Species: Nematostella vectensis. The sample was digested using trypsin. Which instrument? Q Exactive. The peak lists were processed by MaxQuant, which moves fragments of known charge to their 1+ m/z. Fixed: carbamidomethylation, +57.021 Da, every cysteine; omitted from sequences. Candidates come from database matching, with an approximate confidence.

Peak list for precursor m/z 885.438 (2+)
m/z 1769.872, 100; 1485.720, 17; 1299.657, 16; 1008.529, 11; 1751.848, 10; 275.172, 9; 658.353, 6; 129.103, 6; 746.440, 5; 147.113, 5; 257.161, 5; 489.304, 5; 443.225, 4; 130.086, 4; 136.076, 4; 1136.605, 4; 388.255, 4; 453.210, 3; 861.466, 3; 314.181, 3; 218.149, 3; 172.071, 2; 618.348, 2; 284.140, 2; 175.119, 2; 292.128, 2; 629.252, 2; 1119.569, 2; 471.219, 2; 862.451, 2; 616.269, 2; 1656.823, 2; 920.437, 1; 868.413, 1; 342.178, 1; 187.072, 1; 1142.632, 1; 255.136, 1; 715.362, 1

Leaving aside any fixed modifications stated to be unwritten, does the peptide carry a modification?
No, none to report.

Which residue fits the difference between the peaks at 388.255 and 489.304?
A difference of 101.049 is observed; it matches threonine (T), residue mass 101.048.

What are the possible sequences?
{"GGGLGEYQFDKETLGAK": "high, 99%"}

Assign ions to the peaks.
147.113 [y1], 218.149 [y2], 275.172 [y3], 388.255 [y4], 489.304 [y5], 618.348 [y6], 746.440 [y7], 861.466 [y8], 1008.529 [y9], 1299.657 [y11], 1485.720 [y13], 172.071 [b3], 342.178 [b5], 471.219 [b6], 129.103 [y1-H2O], 130.086 [y1-NH3], 257.161 [y3-H2O], 1119.569 [y10-NH3], 453.210 [b6-H2O], 616.269 [b7-H2O], 314.181 [a5], 443.225 [a6], 1769.872 [precursor], 187.072 [internal GE], 292.128 [internal YQ], 136.076 [immonium Y]

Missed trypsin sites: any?
Uncut after K11; total 1.

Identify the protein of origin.
Ferritin (NEMVEDRAFT_v1g208427, A7S8I5), residues 232 to 248.

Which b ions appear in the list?
b3, b5 and b6.

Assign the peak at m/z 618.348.
That peak, m/z 618.348, is y6: the last 6 residues (ETLGAK), charge 1+.